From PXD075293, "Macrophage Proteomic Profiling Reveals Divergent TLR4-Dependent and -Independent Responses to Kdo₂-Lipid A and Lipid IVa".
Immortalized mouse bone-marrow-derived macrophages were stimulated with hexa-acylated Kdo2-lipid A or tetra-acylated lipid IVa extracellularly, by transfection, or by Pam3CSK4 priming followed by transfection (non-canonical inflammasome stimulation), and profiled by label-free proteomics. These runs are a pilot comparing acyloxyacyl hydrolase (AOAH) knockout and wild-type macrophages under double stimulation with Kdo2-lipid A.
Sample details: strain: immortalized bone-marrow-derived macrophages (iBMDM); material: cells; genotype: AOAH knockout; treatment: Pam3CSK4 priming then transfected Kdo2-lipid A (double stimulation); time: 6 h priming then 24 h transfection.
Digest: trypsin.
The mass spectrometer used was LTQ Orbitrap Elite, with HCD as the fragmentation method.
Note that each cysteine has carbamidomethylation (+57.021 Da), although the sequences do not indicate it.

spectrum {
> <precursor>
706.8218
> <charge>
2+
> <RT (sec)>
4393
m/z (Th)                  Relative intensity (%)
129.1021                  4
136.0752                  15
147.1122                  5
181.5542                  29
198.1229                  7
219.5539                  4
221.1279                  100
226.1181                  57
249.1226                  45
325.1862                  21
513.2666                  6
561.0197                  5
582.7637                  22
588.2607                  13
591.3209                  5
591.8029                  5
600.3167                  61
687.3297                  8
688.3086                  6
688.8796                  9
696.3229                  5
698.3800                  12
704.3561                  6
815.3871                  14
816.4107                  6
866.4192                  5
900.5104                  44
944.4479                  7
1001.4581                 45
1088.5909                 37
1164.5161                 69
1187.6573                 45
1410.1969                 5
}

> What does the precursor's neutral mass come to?
1411.629 Da. Working: subtract the proton mass 1.00728 from the m/z, then multiply by 2.

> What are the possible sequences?
TFYGEQVDYYK
P(correct): 0.99
Other contenders: none in contention

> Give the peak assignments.
221.1279 -> a2; 1164.5161 -> y9; 249.1226 -> b2; 1001.4581 -> y8; 582.7637 -> y9²⁺; 136.0752 -> Y immonium; 815.3871 -> y6; 588.2607 -> y4; 687.3297 -> y5; 944.4479 -> y7; 147.1122 -> y1; 129.1021 -> y1-H2O

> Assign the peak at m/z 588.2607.
At m/z 588.2607: y4, corresponding to the last 4 residues (DYYK), charge 1+.